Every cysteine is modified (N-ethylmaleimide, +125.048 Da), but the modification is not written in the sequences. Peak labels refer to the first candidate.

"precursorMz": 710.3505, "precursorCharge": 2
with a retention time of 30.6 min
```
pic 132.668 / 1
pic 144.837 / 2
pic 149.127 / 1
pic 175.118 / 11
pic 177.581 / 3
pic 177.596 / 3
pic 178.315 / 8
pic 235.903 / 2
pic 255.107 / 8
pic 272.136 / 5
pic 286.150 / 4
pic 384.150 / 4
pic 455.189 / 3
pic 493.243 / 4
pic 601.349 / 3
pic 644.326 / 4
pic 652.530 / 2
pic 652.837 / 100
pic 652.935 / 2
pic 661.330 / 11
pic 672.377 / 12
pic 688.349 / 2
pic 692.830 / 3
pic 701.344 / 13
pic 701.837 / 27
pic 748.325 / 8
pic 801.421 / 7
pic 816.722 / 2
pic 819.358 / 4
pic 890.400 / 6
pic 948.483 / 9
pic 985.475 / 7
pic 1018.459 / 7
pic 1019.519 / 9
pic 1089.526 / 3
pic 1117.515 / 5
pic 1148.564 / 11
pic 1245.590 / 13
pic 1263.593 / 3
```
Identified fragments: 175.118 y1+; 601.349 y5+; 672.377 y6+; 801.421 y7+; 948.483 y8+; 1019.519 y9+; 1148.564 y10+; 652.837 y11++; 272.136 b2+; 748.325 b6+; 819.358 b7+; 890.400 b8+; 1018.459 b9+; 1117.515 b10+; 1245.590 b11+; 286.150 y2-NH3+; 644.326 y11-NH3++; 255.107 b2-NH3+; 384.150 b3-NH3+; 455.189 b4-NH3+; 1089.526 a10+; 701.344 prec-H2O++; 701.837 prec-NH3++
Interpretation: DREAFEAAQVQR (confidence 0.99)
PTMs: none; Chemical formula: C59H94N20O21; Monoisotopic mass: 1418.6902 Da; Mass error: -2.7 ppm; Matched intensity: 83%; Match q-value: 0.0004; Protein: Eukaryotic translation initiation factor 3 subunit A (TIF32, A0A511K8Y7); Protein positions: 718-729; Species: Rhodotorula toruloides; Measured neutral mass: 1418.686 Da; Order not shown by the fragments: none

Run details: Species listed for the study: Yarrowia lipolytica and Rhodotorula toruloides. Sample details: strain: IFO0880; material: cells; method: label-free data-dependent acquisition, Orbitrap Fusion Lumos. Enzymatic digestion was performed using trypsin. Precursor fragmentation: HCD.